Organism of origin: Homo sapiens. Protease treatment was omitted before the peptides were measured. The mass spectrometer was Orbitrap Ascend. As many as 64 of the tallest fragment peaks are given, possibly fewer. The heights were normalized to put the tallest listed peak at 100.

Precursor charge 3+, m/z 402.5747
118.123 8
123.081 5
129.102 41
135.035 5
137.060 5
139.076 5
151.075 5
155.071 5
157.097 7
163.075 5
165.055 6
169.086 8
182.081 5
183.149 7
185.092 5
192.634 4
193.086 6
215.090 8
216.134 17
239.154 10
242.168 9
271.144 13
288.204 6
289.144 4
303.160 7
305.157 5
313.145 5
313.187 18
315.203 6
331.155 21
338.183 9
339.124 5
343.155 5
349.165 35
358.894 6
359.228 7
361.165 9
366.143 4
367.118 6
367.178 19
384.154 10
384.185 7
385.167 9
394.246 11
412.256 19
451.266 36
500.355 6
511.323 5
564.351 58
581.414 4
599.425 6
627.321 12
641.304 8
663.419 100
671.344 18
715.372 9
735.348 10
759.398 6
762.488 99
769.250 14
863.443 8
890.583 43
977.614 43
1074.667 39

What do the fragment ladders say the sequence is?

Precursor neutral mass is 1204.702 Da (m/z 402.5747, charge state 3+).

The y series is read from the C-terminus and starts from water plus a proton (19.018):
y1 182.081: +163.063 = Y
y2 338.183: +156.102 = R
y3 451.266: +113.083 = L/I
y4 564.351: +113.085 = L/I
y5 663.419: +99.068 = V
y6 762.488: +99.069 = V
y7 890.583: +128.095 = K
y8 977.614: +87.031 = S
y9 1074.667: +97.053 = P
The gap from the last y ion to the whole peptide (MH+) is 131.04, which corresponds to M

Matched to MPSKVVILRY, 1204.700 Da calc. The mass differences alone cannot distinguish L from I.

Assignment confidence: 99%
Interpreted peaks: 157.097 = int PS-CO | 182.081 = y1+ | 185.092 = int PS | 216.134 = int SK | 313.187 = int PSK | 315.203 = int SKV | 338.183 = y2+ | 358.894 = y9+++ | 359.228 = y9+++ M+1 | 412.256 = int PSKV | 451.266 = y3+ | 511.323 = int PSKVV | 564.351 = y4+ | 663.419 = y5+ | 762.488 = y6+ | 890.583 = y7+ | 977.614 = y8+ | 1074.667 = y9+